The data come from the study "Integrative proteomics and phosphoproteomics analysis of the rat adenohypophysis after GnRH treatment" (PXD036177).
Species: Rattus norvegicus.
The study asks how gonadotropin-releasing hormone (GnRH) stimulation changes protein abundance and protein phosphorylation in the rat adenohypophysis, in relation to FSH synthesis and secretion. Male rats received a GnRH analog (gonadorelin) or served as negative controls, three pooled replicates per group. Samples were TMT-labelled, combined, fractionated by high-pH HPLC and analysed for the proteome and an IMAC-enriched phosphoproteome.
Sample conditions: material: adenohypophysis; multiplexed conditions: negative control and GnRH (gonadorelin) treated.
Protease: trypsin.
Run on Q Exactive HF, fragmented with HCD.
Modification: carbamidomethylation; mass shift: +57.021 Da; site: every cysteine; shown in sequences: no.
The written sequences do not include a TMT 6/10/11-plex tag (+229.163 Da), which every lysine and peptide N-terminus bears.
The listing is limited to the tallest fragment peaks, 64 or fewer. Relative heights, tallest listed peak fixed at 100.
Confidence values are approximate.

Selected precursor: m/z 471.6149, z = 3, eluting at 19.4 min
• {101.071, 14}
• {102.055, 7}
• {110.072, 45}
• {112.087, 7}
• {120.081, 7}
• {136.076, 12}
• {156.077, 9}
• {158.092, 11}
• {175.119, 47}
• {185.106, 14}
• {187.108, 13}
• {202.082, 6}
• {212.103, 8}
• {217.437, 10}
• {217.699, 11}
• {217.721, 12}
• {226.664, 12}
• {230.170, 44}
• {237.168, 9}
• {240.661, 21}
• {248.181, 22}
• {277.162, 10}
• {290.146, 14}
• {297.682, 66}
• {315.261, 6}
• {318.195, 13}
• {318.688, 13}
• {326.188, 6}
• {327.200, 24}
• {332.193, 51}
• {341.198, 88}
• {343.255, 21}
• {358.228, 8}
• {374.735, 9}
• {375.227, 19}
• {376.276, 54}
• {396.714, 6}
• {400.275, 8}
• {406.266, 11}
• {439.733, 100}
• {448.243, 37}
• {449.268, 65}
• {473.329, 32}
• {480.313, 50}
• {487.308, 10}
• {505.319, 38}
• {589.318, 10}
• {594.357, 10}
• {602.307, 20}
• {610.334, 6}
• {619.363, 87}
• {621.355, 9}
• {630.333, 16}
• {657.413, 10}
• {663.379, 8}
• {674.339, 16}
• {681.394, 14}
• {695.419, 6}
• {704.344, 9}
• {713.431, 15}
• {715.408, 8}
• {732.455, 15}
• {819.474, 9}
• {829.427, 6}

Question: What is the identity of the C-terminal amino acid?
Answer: K = lysine.

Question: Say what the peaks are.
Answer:
m/z 376.276: y1 +K
m/z 505.319: y2 +E
m/z 619.363: y3 +N
m/z 819.474: y5 +SL
m/z 343.255: b1 +L
m/z 480.313: b2 +H
m/z 240.661: b2^2+
m/z 594.357: b3 +N
m/z 297.682: b3^2+
m/z 681.394: b4 +S
m/z 341.198: b4^2+
m/z 487.308: y2-H2O
m/z 663.379: b4-H2O
m/z 332.193: b4-H2O^2+
m/z 315.261: a1
m/z 202.082: NS internal
m/z 102.055: immonium E
m/z 110.072: immonium H
m/z 230.170: intact tag

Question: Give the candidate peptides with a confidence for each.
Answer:
* LHNSLNEK (prob. 99%)

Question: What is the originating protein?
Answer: E3 UFM1-protein ligase 1 (Ufl1, B2GV24), residues 625 to 632 (other genes whose proteins hold it: 1).